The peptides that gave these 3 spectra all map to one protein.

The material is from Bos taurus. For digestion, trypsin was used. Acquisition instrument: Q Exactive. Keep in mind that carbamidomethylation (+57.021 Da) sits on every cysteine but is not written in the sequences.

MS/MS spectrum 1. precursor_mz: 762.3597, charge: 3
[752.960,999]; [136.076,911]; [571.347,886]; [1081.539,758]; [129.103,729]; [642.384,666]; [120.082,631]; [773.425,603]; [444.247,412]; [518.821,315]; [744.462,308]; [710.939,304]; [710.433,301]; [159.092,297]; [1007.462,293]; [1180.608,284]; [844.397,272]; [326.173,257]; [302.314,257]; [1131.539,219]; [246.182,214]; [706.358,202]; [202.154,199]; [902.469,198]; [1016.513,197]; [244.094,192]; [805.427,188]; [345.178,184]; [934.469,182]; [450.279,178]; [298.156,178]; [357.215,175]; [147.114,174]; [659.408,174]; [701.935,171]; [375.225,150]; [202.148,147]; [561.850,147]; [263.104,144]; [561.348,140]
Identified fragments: 120.082 = Imm-F; 129.103 = y1-H2O+; 136.076 = Imm-Y; 147.114 = y1+; 159.092 = Imm-W; 244.094 = internal NE; 246.182 = y2+; 263.104 = internal FD; 298.156 = b2-NH3+; 326.173 = internal PVE; 357.215 = y3-H2O+; 375.225 = y3+; 571.347 = y5+; 642.384 = y6+; 773.425 = y7+; 844.397 = b8+; 902.469 = y8+; 1007.462 = b9+; 1016.513 = y9+; 1131.539 = y10+
Suggested sequence: WKTANDAGYFDNEMAPVEVK
Match probability: 0.99

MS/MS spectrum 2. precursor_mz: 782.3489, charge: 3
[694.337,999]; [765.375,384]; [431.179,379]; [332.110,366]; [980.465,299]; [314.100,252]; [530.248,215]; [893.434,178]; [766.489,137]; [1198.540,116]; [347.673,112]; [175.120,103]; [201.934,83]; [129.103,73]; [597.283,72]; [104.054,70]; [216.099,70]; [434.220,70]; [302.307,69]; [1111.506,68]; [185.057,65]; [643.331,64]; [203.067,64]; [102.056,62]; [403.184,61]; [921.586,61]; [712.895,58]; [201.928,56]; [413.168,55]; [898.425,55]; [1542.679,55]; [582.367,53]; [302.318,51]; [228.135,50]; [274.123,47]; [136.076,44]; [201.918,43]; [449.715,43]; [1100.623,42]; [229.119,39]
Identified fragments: 102.056 = Imm-E; 104.054 = Imm-M; 136.076 = Imm-Y; 175.120 = y1+; 185.057 = b2-H2O+; 203.067 = b2+; 216.099 = internal SQ; 229.119 = internal EV; 274.123 = internal LC; 314.100 = b3-H2O+; 332.110 = b3+; 347.673 = y5++; 403.184 = a4+; 413.168 = b4-H2O+; 431.179 = b4+; 434.220 = y3+; 530.248 = b5+; 597.283 = y4+; 643.331 = b6+; 694.337 = y5+; 765.375 = y6+; 893.434 = y7+; 980.465 = y8+; 1111.506 = y9+; 1198.540 = y10+; 1542.679 = y14+
Suggested sequence: DSEVVLCGGTESMSQAPYCVR
Match probability: 0.99

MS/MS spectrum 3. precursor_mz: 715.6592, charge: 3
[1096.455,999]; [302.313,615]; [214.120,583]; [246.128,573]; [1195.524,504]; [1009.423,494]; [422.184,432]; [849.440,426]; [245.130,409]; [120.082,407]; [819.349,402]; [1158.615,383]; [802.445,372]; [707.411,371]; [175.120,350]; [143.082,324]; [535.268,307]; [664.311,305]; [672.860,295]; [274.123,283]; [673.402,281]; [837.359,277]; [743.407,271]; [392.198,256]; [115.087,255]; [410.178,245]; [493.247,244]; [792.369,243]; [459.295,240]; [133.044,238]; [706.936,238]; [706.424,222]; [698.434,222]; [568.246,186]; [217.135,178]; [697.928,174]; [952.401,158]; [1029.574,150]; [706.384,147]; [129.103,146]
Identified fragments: 120.082 = Imm-F; 133.044 = Imm-C(cam); 175.120 = y1+; 246.128 = a2+; 274.123 = b2+; 422.184 = y3+; 535.268 = y4+; 664.311 = y5+; 792.369 = y6+; 819.349 = b8-H2O+; 837.359 = b8+; 952.401 = y7+; 1009.423 = y8+; 1096.455 = y9+; 1195.524 = y10+
Suggested sequence: LCGSGFQSIVSGCQEICSR
Match probability: 0.99

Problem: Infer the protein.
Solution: 3-ketoacyl-CoA thiolase, mitochondrial (ACAA2, Q3T0R7).

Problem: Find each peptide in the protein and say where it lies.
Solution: LCGSGFQSIVSGCQEICSR (91-109), DSEVVLCGGTESMSQAPYCVR (110-130), WKTANDAGYFDNEMAPVEVK (190-209).

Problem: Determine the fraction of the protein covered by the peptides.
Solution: 60/397 residues (15%).